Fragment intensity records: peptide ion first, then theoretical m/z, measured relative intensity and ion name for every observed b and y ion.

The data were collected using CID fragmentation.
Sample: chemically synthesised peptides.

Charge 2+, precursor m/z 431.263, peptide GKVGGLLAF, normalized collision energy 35
166.09 65 y1
186.12 18 b2
200.12 1 b5++
237.12 43 y2
285.19 7 b3
313.21 3 b7++
342.21 12 b4
348.72 18 b8++
350.21 22 y3
399.24 8 b5
463.29 5 y4
512.32 30 b6
520.31 12 y5
577.33 9 y6
625.40 63 b7
676.40 29 y7
696.44 100 b8

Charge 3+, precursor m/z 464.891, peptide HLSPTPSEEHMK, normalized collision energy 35
147.11 3 y1
208.11 1 y3++
218.12 1 b4++
251.15 11 b2
268.64 5 b5++
272.63 3 y4++
278.15 4 y2
317.17 2 b6++
337.15 2 y5++
338.18 10 b3
360.69 2 b7++
380.67 4 y6++
415.21 5 y3
425.21 2 b8++
429.19 100 y7++
435.24 5 b4
479.72 3 y8++
489.73 1 b9++
528.24 5 y9++
536.28 39 b5
544.25 5 y4
558.26 10 b10++
571.76 9 y10++
623.78 9 b11++
628.30 6 y11++
633.34 2 b6
673.30 7 y5
720.37 1 b7
760.33 10 y6
849.41 1 b8
857.38 20 y7
958.43 1 y8
978.45 1 b9

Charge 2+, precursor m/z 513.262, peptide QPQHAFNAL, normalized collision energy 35
203.14 27 y2
226.12 2 b2
246.12 2 b4++
317.18 24 y3
354.18 6 b3
355.17 3 b6++
412.20 13 b7++
447.71 100 b8++
449.23 2 y8++
464.25 8 y4
491.24 13 b4
535.29 2 y5
562.27 3 b5
672.35 3 y6
709.34 6 b6
800.40 17 y7
823.38 3 b7
894.42 7 b8
897.46 8 y8

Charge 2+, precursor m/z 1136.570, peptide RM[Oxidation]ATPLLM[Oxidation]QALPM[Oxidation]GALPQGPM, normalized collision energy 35
375.18 1 b3
432.19 1 y4
476.23 4 b4
529.24 55 y5
573.28 1 b5
573.29 1 b10++
629.84 1 b11++
642.33 9 y6
678.36 1 b12++
686.37 3 b6
713.37 1 y7
770.39 3 y8
780.39 1 b14++
799.45 6 b7
815.91 2 b15++
872.45 7 b16++
917.42 1 y9
920.98 2 b17++
946.48 6 b8
985.01 12 b18++
1013.52 19 b19++
1014.47 91 y10
1062.04 5 b20++
1074.54 5 b9
1127.56 3 y11
1145.58 4 b10
1198.60 2 y12
1258.66 100 b11
1326.65 3 y13
1355.72 1 b12
1473.69 4 y14
1502.75 4 b13
1559.77 2 b14
1586.77 2 y15
1630.81 11 b15
1699.86 1 y16
1743.90 73 b16
1796.91 8 y17
1840.95 1 b17
1897.96 1 y18
1969.00 1 y19
1969.01 1 b18

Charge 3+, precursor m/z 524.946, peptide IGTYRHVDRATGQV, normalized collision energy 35
171.11 1 b2
246.14 1 y2
272.16 1 b3
296.17 1 b5++
303.17 1 y3
316.18 1 y6++
364.70 4 b6++
404.21 1 y4
414.23 7 b7++
423.23 2 y8++
471.74 2 b8++
475.25 1 y5
491.76 4 y9++
549.79 1 b9++
569.81 1 y10++
585.31 1 b10++
591.32 1 b5
631.35 1 y6
635.84 2 b11++
651.34 3 y11++
664.35 5 b12++
701.86 8 y12++
728.38 100 b13++
728.38 100 b6
730.37 22 y13++
746.38 4 y7
827.45 1 b7
845.45 2 y8
942.48 1 b8
982.51 1 y9
1327.69 1 b12

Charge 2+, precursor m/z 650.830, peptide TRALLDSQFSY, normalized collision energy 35
182.08 1 y1
258.16 3 b2
269.11 38 y2
278.18 1 b5++
329.19 2 b3
379.21 1 b7++
416.18 20 y3
442.28 20 b4
443.24 5 b8++
516.78 28 b9++
544.24 8 y4
555.36 41 b5
560.29 100 b10++
600.31 1 y10++
631.27 15 y5
670.39 31 b6
746.30 15 y6
757.42 13 b7
859.38 14 y7
885.48 51 b8
972.47 3 y8
1032.55 76 b9
1043.50 6 y9
1119.58 19 b10

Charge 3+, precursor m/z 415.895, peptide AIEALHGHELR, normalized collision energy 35
175.12 1 y1
185.13 8 b2
209.13 1 y3++
277.66 1 y4++
288.20 1 y2
306.17 1 y5++
314.17 1 b3
318.18 1 b6++
346.69 1 b7++
374.70 3 y6++
385.21 1 b4
417.25 1 y3
431.24 3 y7++
466.76 9 y8++
479.74 1 b9++
498.29 1 b5
531.28 100 y9++
554.30 1 y4
587.82 3 y10++
611.33 1 y5
635.35 1 b6
692.37 1 b7
748.38 1 y6
861.47 1 y7
932.51 1 y8
958.47 1 b9

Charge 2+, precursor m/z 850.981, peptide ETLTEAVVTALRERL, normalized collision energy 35
288.20 6 y2
344.18 1 b3
417.25 4 y3
429.76 1 y7++
445.23 1 b4
479.30 1 y8++
528.83 2 y9++
564.35 22 y10++
573.35 2 y4
574.27 1 b5
628.87 5 y11++
642.86 1 b12++
645.31 3 b6
679.39 9 y12++
686.43 3 y5
707.38 3 b13++
735.94 8 y13++
744.38 3 b7
757.47 4 y6
785.43 100 b14++
786.46 53 y14++
843.45 2 b8
858.52 2 y7
944.49 1 b9
957.58 5 y8
1015.53 1 b10
1056.65 3 y9
1127.69 4 y10
1128.61 2 b11
1256.73 2 y11
1284.72 6 b12
1357.78 1 y12
1413.76 13 b13
1470.86 1 y13
1569.86 1 b14

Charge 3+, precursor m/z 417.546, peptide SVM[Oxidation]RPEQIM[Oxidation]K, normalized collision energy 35
147.11 1 y1
187.11 6 b2
204.12 1 y3++
245.63 1 b4++
268.15 1 y4++
294.15 1 y2
294.15 1 b5++
332.67 1 y5++
334.14 1 b3
358.67 1 b6++
381.20 1 y6++
407.23 1 y3
422.70 1 b7++
459.25 5 y7++
479.24 1 b8++
490.24 1 b4
532.77 100 y8++
535.29 1 y4
552.76 1 b9++
582.30 1 y9++
587.30 1 b5
664.33 1 y5
716.34 1 b6
761.39 1 y6
844.40 1 b7
957.48 1 b8

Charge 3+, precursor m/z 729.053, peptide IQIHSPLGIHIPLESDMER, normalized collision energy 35
242.15 3 b2
275.62 1 y4++
290.17 1 b5++
304.16 1 y2
338.69 1 b6++
355.23 2 b3
383.66 1 y6++
395.23 1 b7++
435.20 5 y3
440.20 1 y7++
480.29 1 b9++
488.72 7 y8++
492.29 5 b4
545.27 2 y9++
548.82 93 b10++
550.23 11 y4
579.32 4 b5
605.36 74 b11++
613.80 3 y10++
637.26 4 y5
670.34 1 y11++
676.38 1 b6
698.85 2 y12++
710.43 3 b13++
766.30 4 y6
789.46 1 b7
818.46 1 b15++
846.48 2 b8
879.39 2 y7
941.50 2 b17++
959.57 15 b9
976.44 100 y8
1036.53 1 y18++
1089.52 8 y9
1096.63 3 b10
1209.71 3 b11
1226.58 2 y10
1306.76 1 b12
1339.67 1 y11
1396.69 1 y12
1419.85 1 b13
1606.83 1 y14
1693.86 1 y15

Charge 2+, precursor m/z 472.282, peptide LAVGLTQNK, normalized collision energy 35
147.11 2 y1
185.13 37 b2
261.16 6 y2
284.20 21 b3
302.18 4 y5++
341.22 10 b4
380.22 100 y7++
389.21 9 y3
415.74 4 y8++
454.30 36 b5
490.26 47 y4
555.35 6 b6
603.35 17 y5
660.37 100 y6
683.41 5 b7
759.44 76 y7
797.45 4 b8
830.47 8 y8

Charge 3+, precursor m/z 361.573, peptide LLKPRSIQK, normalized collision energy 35
138.09 1 y2++
147.11 9 y1
194.63 1 y3++
226.67 1 b4++
227.18 23 b2
275.17 1 y2
304.72 3 b5++
355.27 1 b3
364.72 5 y6++
388.26 1 y3
404.77 3 b7++
452.32 1 b4
468.80 22 b8++
475.29 2 y4
485.31 100 y8++
608.42 1 b5
631.39 1 y5
695.46 1 b6
728.44 19 y6
808.54 1 b7
856.54 1 y7